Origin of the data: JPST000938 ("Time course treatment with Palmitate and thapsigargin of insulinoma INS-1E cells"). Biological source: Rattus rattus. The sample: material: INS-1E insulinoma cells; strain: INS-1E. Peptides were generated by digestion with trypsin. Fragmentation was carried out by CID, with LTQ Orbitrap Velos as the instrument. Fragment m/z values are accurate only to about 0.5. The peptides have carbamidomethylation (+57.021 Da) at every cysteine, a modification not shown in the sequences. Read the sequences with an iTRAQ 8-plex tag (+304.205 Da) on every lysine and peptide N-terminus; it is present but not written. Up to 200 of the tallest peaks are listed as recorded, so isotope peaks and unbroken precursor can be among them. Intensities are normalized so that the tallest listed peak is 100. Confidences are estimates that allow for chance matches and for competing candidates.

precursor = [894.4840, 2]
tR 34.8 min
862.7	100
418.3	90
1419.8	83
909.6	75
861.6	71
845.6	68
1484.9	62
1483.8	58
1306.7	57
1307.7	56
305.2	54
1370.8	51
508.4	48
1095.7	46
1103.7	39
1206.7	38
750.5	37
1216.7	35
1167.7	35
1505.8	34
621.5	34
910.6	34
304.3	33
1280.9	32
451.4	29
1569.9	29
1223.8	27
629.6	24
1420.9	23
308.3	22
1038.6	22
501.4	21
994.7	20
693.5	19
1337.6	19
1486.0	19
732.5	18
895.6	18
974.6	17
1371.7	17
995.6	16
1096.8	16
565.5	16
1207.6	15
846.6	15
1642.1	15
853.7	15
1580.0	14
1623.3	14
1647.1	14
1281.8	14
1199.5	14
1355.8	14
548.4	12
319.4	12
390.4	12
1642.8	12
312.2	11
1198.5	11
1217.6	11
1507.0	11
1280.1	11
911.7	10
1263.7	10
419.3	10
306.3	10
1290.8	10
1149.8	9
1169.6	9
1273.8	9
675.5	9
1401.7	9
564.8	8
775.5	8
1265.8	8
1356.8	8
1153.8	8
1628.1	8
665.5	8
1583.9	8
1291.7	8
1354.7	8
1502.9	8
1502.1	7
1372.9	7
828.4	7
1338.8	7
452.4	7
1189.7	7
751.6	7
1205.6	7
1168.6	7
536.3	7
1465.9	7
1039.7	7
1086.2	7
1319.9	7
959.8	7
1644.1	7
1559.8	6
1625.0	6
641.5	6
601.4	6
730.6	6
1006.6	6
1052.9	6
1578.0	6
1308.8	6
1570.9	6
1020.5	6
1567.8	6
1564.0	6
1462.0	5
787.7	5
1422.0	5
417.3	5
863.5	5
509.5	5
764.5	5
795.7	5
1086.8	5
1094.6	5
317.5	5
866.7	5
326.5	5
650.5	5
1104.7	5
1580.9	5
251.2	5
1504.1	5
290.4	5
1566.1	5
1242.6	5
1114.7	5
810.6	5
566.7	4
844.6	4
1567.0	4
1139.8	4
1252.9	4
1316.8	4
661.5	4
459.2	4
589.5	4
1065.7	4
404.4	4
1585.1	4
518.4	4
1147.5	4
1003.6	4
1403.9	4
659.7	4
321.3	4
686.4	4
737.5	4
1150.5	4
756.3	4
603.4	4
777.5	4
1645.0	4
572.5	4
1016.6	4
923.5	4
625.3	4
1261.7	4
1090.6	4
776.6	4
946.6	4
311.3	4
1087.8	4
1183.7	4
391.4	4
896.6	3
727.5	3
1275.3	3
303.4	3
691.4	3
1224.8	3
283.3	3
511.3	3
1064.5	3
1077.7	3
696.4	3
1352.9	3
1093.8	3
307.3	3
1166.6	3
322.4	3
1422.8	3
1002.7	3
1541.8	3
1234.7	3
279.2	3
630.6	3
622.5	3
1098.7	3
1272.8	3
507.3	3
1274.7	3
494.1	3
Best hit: IM[Oxidation]QTDEEIGK, high
PTMs: oxidation on M2
Calculated monoisotopic mass: 1786.9596 Da
Backbone bonds with an ion: 9 of 9
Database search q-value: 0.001
Precursor neutral mass: 1786.953 Da
Peak identities:
ion	m/z
a1	390.4
b1	418.3
b1 isotope	419.3
y1	451.4
y1 isotope	452.4
y2	508.4
y2 isotope	509.5
y7++ or b2-NH3	548.4
b2	565.5
y3	621.5
y3 isotope	622.5
a3	665.5
b3-H2O	675.5
b3	693.5
y4-H2O	732.5
y4	750.5
y4 isotope	751.6
b4-NH3	777.5
b5	909.6
b5 isotope	910.6
y6	994.7
y6 isotope	995.6
b6-H2O	1020.5
b6	1038.6
b6 isotope	1039.7
y7-H2O	1077.7
y7	1095.7
y7 isotope	1096.8
b7	1167.7
b7 isotope	1168.6
y8-NH3	1206.7
y8-NH3 isotope	1207.6
y8	1223.8
y8 isotope	1224.8
b8-NH3	1263.7
b9	1337.6
b9 isotope	1338.8
y9	1370.8
y9 isotope	1371.7